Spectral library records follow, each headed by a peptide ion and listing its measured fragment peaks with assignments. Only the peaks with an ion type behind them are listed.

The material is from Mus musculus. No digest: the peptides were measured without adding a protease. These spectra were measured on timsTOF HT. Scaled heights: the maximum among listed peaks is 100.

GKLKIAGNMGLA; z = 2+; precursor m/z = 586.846
299.210 -> I=27 (b3)
427.302 -> I=24 (b4)
476.769 -> I=28 (b10-H2O++)
485.780 -> I=97 (b10++)
540.387 -> I=28 (b5)
542.316 -> I=53 (b11++)
562.264 -> I=16 (y6)
611.422 -> I=18 (b6)
633.299 -> I=36 (y7)
746.391 -> I=26 (y8)
782.503 -> I=44 (b8)
857.463 -> I=30 (y9-NH3)
913.522 -> I=46 (b9)
970.534 -> I=100 (y10-NH3)
970.555 -> I=90 (b10)
Certainty: 0.99

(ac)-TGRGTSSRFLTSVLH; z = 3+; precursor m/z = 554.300
251.152 -> I=5 (y2-H2O)
357.187 -> I=6 (b3)
423.217 -> I=4 (b8++)
455.263 -> I=3 (y4)
478.241 -> I=5 (int SSRF)
548.294 -> I=16 (parent-H2O+++)
594.818 -> I=3 (b11-H2O++)
638.324 -> I=7 (b12-H2O++)
638.830 -> I=8 (b12-NH3++)
647.336 -> I=13 (b12++)
652.862 -> I=8 (y12++)
696.871 -> I=53 (b13++)
744.396 -> I=4 (b14-H2O++)
750.901 -> I=3 (y14-NH3++)
753.413 -> I=100 (b14++)
Certainty: 0.99

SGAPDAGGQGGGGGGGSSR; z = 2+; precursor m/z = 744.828
428.176 -> I=5 (b5)
438.703 -> I=7 (y11++)
481.205 -> I=7 (b6-H2O)
499.215 -> I=5 (b6)
538.223 -> I=5 (b7-H2O)
577.278 -> I=13 (y7)
634.281 -> I=6 (y8)
637.282 -> I=100 (y16++)
692.300 -> I=8 (y18-H2O++)
741.330 -> I=9 (b9)
748.333 -> I=20 (y10)
876.395 -> I=12 (y11)
933.403 -> I=14 (y12)
990.447 -> I=11 (y13)
1083.447 -> I=4 (b15)
Certainty: 0.99